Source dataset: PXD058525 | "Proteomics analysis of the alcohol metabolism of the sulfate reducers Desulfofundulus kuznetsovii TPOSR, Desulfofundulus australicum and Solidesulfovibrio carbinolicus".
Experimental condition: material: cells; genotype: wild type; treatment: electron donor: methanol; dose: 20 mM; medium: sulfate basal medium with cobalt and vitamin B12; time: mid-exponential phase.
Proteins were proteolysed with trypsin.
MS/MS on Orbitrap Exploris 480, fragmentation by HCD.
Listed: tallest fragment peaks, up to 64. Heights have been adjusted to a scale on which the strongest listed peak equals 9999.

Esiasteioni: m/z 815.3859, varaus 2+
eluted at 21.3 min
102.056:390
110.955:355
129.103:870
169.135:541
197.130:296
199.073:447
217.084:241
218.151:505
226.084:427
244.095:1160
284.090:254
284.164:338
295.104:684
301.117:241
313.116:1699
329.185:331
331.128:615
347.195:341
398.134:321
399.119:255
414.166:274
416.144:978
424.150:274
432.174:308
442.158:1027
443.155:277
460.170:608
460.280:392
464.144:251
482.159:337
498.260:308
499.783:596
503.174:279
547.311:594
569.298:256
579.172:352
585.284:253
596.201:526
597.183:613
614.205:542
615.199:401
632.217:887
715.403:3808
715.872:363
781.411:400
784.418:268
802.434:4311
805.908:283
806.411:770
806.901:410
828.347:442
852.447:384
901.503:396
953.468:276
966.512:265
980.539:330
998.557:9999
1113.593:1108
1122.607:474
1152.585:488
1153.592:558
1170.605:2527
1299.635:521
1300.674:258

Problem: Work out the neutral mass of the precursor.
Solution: Applying (m/z − 1.00728) × 2 yields 1628.757 Da.

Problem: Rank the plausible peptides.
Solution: ESNEGDPVSPASLEAK 0.99

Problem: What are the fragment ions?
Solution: 998.56 is y10+, 802.43 is y8+, 715.40 is y7+, 1170.61 is y12+, 313.12 is b3-H2O+, 244.10 is internal-NE, 1113.59 is y11+, 442.16 is b4-H2O+, 416.14 is internal-NEGD, 632.22 is b6+, 129.10 is y1-H2O+, 331.13 is b3+, 460.17 is b4+, 499.78 is y10++, 547.31 is y5+, 1153.59 is y12-NH3+, 614.21 is b6-H2O+, 169.14 is internal-PV-CO, 218.15 is y2+, 1152.59 is y12-H2O+, 199.07 is b2-H2O+, 828.35 is b8+, 226.08 is internal-NE-H2O, 615.20 is b6-NH3+, 901.50 is y9+, 460.28 is y4+, 102.06 is a1+, 347.20 is y3+, 284.16 is internal-PVS, 329.19 is y3-H2O+, 980.54 is y10-H2O+, 432.17 is a4+, 498.26 is internal-PASLE, 197.13 is internal-PV, 784.42 is y8-H2O+, 569.30 is internal-PASLEA, 217.08 is b2+, 301.12 is internal-NEG

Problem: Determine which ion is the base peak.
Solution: The signal at m/z 998.557 corresponds to y10+, namely the last 10 residues (PVSPASLEAK), charge 1+.